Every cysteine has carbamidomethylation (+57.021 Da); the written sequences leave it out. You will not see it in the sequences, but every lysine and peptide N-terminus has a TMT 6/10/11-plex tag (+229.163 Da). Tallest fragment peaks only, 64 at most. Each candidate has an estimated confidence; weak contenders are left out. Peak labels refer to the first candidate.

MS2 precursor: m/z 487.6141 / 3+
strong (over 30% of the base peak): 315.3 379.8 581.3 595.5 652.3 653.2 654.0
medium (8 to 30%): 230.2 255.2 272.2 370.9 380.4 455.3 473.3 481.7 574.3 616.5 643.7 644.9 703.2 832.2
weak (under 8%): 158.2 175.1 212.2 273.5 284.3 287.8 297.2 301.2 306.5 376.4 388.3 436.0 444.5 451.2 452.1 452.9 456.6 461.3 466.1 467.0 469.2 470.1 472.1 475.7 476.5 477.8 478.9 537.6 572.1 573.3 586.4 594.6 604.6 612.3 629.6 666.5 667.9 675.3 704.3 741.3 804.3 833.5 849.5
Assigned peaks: 175.1 is y1 | 272.2 is y2 | 629.6 is y3 | 315.3 is y3++ | 379.8 is y4++ | 581.3 is y7++ | 301.2 is b1 | 388.3 is b2 | 574.3 is b3 | 703.2 is b4 | 595.5 is b6++ | 643.7 is b7++ | 255.2 is y2-NH3 | 370.9 is y4-H2O++ | 481.7 is parent-H2O+++ | 704.3 is b4 isotope
Proposed peptide: ASWEEKPR (confidence 99%)
Modified residues: only the fixed ones | Molecular formula: C60[13C]8H107N15[15N]2O18 | Calculated monoisotopic mass: 1459.8189 Da | Error: +1.1 ppm | Matched intensity: 42% | Bond coverage: 7 of 7 | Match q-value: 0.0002 | Observed mass: 1459.820 Da

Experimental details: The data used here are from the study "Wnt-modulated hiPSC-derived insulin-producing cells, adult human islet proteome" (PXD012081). Source species: Homo sapiens. Conditions of this sample: run type: fraction series; material: hiPSC-derived pancreatic endocrine cells and adult pancreatic islets (mixed in TMT pool); extract: basic pH reversed-phase peptide fraction. Proteolysis: trypsin. Measured on Orbitrap Fusion (CID). The fragment scans are low resolution (about ±0.5 m/z).